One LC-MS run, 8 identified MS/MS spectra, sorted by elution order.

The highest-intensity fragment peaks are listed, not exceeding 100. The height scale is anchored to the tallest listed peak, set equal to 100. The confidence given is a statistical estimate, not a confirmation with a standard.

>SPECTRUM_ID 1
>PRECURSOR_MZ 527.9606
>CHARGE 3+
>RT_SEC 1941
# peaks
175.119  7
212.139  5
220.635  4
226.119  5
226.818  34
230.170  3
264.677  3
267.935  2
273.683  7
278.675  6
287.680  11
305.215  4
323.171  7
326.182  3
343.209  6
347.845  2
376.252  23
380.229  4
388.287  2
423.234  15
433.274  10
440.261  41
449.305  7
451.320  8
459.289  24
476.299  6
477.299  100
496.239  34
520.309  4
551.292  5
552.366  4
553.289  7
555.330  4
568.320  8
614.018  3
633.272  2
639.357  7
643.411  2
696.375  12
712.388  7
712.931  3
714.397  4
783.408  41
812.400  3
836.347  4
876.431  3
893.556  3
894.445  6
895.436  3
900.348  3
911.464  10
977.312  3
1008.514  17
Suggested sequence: [+304.2071]-ATPPQSGAQPPAR
Posterior probability: 99%
Modified residues: a TMTpro tag on the N-terminus | Precursor mass error: +0.3 ppm | Share of listed intensity explained: 65% | Bond coverage: 11 of 12
Assignments: y1 = 175.119; y3 = 343.209; y4 = 440.261; y4²⁺ = 220.635; y5 = 568.320; y6 = 639.357; y7 = 696.375; y8 = 783.408; y9 = 911.464; y10 = 1008.514; y11²⁺ = 553.289; b1 = 376.252; b2 = 477.299; y3-NH3 = 326.182; y4-NH3 = 423.234; y5-NH3 = 551.292; y9-NH3 = 894.445; b2-H2O = 459.289; a2 = 449.305; int PQ = 226.119; int PPQ = 323.171; whole tag = 305.215

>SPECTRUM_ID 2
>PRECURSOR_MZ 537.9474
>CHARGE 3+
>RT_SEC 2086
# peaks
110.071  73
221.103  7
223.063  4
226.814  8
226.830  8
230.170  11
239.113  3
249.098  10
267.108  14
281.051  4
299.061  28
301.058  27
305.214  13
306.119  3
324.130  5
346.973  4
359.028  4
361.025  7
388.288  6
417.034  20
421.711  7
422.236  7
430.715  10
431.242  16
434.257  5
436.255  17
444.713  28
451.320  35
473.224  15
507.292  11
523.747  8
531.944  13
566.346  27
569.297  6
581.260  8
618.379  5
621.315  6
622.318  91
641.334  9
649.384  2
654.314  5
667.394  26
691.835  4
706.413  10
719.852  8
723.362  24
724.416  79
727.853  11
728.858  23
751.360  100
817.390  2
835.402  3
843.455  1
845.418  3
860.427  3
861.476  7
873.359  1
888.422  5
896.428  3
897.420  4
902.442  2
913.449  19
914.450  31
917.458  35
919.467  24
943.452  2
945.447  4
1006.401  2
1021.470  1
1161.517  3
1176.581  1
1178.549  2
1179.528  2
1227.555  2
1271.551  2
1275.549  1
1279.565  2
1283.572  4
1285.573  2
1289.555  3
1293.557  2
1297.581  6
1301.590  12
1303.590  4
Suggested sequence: [+304.2071]-MADEHGTDK[+304.2071]
Posterior probability: 99%
Modified residues: a TMTpro tag on the N-terminus and a TMTpro tag on K9 | Precursor mass error: -1.0 ppm | Share of listed intensity explained: 60% | Bond coverage: 8 of 8
Assignments: y1 = 451.320; y2 = 566.346; y3 = 667.394; y4 = 724.416; y5 = 861.476; y5²⁺ = 431.242; y8 = 1176.581; b1 = 436.255; b2 = 507.292; b3 = 622.318; b4 = 751.360; b5 = 888.422; b5²⁺ = 444.713; b6 = 945.447; b6²⁺ = 473.224; b7²⁺ = 523.747; b8 = 1161.517; b8²⁺ = 581.260; y3-H2O = 649.384; y5-H2O²⁺ = 422.236; a4 = 723.362; a5 = 860.427; precursor-H2O³⁺ = 531.944; int EH-CO = 239.113; int EH-H2O = 249.098; int EH = 267.108; int EHG-H2O = 306.119; int EHG = 324.130; Imm-H = 110.071; whole tag = 305.214

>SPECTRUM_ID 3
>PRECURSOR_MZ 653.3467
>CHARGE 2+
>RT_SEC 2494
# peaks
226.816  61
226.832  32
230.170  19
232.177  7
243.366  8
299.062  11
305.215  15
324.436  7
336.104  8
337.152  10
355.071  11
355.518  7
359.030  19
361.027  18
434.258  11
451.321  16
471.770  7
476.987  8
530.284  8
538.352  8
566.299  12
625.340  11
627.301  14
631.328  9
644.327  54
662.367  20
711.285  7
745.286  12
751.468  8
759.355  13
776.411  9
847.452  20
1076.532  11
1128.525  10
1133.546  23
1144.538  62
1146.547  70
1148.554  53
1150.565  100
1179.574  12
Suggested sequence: [+304.2071]-IEDNAHFR
Posterior probability: 98%
Modified residues: a TMTpro tag on the N-terminus | Precursor mass error: -0.7 ppm | Share of listed intensity explained: 19% | Bond coverage: 4 of 7
Assignments: y4 = 530.284; y5 = 644.327; y6 = 759.355; b3 = 662.367; b4 = 776.411; b5 = 847.452; y5-NH3 = 627.301; whole tag = 305.215

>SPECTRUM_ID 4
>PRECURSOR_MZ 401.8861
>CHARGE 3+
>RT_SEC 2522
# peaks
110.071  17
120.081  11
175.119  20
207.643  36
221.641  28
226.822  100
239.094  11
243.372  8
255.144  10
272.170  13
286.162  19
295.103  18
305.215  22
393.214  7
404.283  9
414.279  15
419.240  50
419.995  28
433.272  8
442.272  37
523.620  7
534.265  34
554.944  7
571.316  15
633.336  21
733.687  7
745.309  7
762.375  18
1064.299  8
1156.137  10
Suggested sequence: [+304.2071]-HEVDFPR
Posterior probability: 99%
Modified residues: a TMTpro tag on the N-terminus | Precursor mass error: -0.3 ppm | Share of listed intensity explained: 56% | Bond coverage: 6 of 6
Assignments: y1 = 175.119; y2 = 272.170; y3 = 419.240; y4 = 534.265; y5 = 633.336; y6 = 762.375; b1 = 442.272; b1²⁺ = 221.641; b2 = 571.316; b2²⁺ = 286.162; b4²⁺ = 393.214; y2-NH3 = 255.144; a1 = 414.279; Imm-H = 110.071; Imm-F = 120.081; whole tag = 305.215

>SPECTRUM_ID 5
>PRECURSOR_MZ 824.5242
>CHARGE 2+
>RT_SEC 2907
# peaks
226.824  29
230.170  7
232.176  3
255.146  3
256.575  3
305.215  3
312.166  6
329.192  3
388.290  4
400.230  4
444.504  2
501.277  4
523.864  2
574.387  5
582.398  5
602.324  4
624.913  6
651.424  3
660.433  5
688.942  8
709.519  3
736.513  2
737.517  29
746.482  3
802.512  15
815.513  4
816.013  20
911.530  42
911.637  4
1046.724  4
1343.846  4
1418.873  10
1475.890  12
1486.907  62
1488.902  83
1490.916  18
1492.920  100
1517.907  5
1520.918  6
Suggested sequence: [+304.2071]-K[+304.2071]PLVTTAGPR
Posterior probability: 99%
Modified residues: a TMTpro tag on the N-terminus and a TMTpro tag on K1 | Precursor mass error: +0.6 ppm | Share of listed intensity explained: 29% | Bond coverage: 6 of 9
Assignments: y3 = 329.192; y4 = 400.230; y5 = 501.277; y6 = 602.324; y9 = 911.530; b1 = 737.517; b4 = 1046.724; b5²⁺ = 574.387; b6²⁺ = 624.913; b7²⁺ = 660.433; b8²⁺ = 688.942; y2-NH3 = 255.146; y3-NH3 = 312.166; b7-H2O²⁺ = 651.424; a1 = 709.519; precursor-H2O²⁺ = 815.513; precursor-NH3²⁺ = 816.013; whole tag = 305.215

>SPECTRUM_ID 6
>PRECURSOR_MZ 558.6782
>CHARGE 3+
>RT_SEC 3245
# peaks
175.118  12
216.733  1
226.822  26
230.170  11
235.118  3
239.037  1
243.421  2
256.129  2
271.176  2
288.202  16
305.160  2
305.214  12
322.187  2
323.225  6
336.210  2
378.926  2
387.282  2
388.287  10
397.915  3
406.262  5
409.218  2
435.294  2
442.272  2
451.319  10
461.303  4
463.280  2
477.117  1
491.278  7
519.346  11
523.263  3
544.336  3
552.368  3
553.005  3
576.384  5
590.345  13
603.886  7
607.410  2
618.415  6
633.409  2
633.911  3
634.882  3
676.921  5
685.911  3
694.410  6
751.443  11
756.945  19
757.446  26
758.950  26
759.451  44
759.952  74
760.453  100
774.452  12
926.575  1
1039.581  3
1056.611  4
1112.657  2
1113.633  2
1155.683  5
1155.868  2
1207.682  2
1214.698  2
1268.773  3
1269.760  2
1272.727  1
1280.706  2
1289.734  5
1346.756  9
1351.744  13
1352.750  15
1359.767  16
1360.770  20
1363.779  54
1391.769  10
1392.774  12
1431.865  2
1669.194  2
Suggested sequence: [+304.2071]-TLVTK[+304.2071]NSFR
Posterior probability: 90%
Modified residues: a TMTpro tag on the N-terminus and a TMTpro tag on K5 | Precursor mass error: +0.4 ppm | Share of listed intensity explained: 12% | Bond coverage: 7 of 8
Assignments: y1 = 175.118; y2 = 322.187; y3 = 409.218; y4 = 523.263; y6 = 1056.611; y7 = 1155.683; y8 = 1268.773; y8²⁺ = 634.882; b1 = 406.262; b2 = 519.346; b3 = 618.415; b5²⁺ = 576.384; b6²⁺ = 633.409; b7²⁺ = 676.921; y2-NH3 = 305.160; y6-NH3 = 1039.581; precursor-NH3³⁺ = 553.005; whole tag = 305.214; b6²⁺ iso1 = 633.911

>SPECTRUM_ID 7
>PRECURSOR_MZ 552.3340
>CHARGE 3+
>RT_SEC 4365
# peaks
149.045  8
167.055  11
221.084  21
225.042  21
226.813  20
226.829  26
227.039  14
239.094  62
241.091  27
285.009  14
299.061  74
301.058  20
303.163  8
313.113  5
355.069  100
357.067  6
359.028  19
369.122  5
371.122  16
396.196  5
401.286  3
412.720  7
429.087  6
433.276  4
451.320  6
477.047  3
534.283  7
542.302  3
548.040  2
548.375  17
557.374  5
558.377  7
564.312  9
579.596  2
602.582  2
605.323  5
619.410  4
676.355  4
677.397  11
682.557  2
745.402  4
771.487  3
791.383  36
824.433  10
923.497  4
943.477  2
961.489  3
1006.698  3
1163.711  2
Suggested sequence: [+304.2071]-QMIM[+15.9949]VLAPK[+304.2071]
Posterior probability: 90%
Modified residues: a TMTpro tag on the N-terminus, oxidation on M4 and a TMTpro tag on K9 | Precursor mass error: -0.3 ppm | Share of listed intensity explained: 10% | Bond coverage: 8 of 8
Assignments: y1 = 451.320; y2 = 548.375; y3 = 619.410; b1 = 433.276; b2 = 564.312; b3 = 677.397; b4 = 824.433; b5 = 923.497

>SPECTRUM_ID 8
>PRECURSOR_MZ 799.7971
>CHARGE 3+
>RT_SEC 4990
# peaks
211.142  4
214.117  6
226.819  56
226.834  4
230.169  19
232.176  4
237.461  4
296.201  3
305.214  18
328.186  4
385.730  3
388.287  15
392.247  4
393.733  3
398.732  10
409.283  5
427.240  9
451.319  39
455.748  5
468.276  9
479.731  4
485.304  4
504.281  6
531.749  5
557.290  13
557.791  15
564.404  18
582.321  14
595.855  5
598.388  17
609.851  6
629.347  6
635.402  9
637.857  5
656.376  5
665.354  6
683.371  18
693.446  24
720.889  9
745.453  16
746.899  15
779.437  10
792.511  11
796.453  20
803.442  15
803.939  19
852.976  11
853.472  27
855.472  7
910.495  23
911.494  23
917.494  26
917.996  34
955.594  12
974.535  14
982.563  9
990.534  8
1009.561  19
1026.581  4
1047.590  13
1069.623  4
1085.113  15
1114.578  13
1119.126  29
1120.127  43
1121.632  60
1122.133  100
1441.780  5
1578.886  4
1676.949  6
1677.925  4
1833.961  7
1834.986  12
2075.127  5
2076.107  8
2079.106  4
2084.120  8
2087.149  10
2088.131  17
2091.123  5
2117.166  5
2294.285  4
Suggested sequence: [+304.2071]-STFRPNPIGMSLVELK[+304.2071]
Posterior probability: 99%
Modified residues: a TMTpro tag on the N-terminus and a TMTpro tag on K16 | Precursor mass error: -2.2 ppm | Share of listed intensity explained: 27% | Bond coverage: 9 of 15
Assignments: y1 = 451.319; y2 = 564.404; y3 = 693.446; y4 = 792.511; b1 = 392.247; b4 = 796.453; b4²⁺ = 398.732; b6²⁺ = 504.281; b9²⁺ = 637.857; b11²⁺ = 746.899; b12²⁺ = 803.442; b13²⁺ = 852.976; b14 = 1833.961; b14²⁺ = 917.494; b4-NH3 = 779.437; b6-NH3 = 990.534; b9-NH3²⁺ = 629.347; whole tag = 305.214; b12²⁺ iso1 = 803.939; b14²⁺ iso1 = 917.996

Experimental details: Enzyme used for proteolysis: trypsin. MS used: Orbitrap Fusion Lumos.